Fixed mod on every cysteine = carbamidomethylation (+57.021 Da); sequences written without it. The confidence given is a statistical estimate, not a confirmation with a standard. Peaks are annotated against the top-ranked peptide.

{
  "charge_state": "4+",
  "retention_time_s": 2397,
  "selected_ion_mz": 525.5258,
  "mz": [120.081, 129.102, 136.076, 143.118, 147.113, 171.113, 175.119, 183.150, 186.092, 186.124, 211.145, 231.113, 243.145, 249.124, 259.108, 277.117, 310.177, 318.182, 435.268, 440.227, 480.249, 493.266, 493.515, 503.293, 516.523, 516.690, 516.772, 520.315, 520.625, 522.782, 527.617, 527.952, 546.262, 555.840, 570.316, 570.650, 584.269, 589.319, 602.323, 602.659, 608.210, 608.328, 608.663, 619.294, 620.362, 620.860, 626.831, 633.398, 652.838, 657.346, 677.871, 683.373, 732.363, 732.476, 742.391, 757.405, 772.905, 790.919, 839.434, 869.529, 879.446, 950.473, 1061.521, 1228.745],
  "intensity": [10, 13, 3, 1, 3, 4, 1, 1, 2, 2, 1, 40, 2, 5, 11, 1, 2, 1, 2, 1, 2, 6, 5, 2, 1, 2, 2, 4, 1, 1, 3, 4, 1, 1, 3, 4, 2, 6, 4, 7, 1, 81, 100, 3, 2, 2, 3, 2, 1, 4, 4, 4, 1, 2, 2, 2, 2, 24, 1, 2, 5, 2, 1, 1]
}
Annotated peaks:
147.113: y1 +K
310.177: y2 +Y
520.315: y4 +PL
633.398: y5 +L
732.476: y6 +V
869.529: y7 +H
435.268: y7²⁺
555.840: y9²⁺ +QL
620.362: y10²⁺ +E
677.871: y11²⁺ +D
742.391: y12²⁺ +E
790.919: y13²⁺ +P
527.617: y13³⁺
570.316: y14³⁺ +K
589.319: y15³⁺ +G
608.328: y16³⁺ +G
657.346: y17³⁺ +F
493.266: y17⁴⁺
277.117: b2 +EF
129.102: y1-H2O
503.293: y4-NH3
259.108: b2-H2O
249.124: a2
183.150: int LP-CO
186.124: int GK
211.145: int LP
243.145: int GGK
120.081: F immonium
136.076: Y immonium
493.515: y17⁴⁺ iso1
527.952: y13³⁺ iso1
570.650: y14³⁺ iso1
608.663: y16³⁺ iso1
620.860: y10²⁺ iso1
Leading candidate: EFGGKPEDEQLHVLPLYK
Match probability: 0.99
Alternatives: none
Mods: none
Elemental formula: C97H147N23O29
Explained intensity: 76%
Cleavages seen: 15 of 17

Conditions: Recorded for this sample: run type: standard. Fragmentation was done with HCD. These are synthetic peptides, not a digest.